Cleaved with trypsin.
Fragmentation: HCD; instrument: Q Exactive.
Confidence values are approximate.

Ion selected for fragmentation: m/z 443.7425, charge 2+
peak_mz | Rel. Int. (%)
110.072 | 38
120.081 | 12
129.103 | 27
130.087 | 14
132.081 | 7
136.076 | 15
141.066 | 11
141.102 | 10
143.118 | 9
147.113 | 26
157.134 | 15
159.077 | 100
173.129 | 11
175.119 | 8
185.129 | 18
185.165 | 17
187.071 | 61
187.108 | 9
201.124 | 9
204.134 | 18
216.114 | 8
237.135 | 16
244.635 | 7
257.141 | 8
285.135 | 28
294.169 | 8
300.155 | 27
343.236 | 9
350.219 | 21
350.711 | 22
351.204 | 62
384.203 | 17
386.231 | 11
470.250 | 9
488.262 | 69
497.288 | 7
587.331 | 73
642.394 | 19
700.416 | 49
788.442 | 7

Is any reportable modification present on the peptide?
Modifications to report: none.

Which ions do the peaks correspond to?
y1+ = 147.113 | y2+ = 204.134 | y3+ = 351.204 | y4+ = 488.262 | y4++ = 244.635 | y5+ = 587.331 | y5++ = 294.169 | y6+ = 700.416 | y6++ = 350.711 | y7++ = 386.231 | b2+ = 187.071 | b3+ = 300.155 | y1-H2O+ = 129.103 | y1-NH3+ = 130.087 | y2-NH3+ = 187.108 | y4-H2O+ = 470.250 | a2+ = 159.077 | AL-CO internal = 157.134 | AL internal = 185.129 | VH internal = 237.135 | HF-CO internal = 257.141 | HF internal = 285.135 | LVH internal = 350.219 | VHF internal = 384.203 | LVHF internal = 497.288 | imm. H = 110.072 | imm. F = 120.081

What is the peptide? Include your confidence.
DALVHFGK [0.99]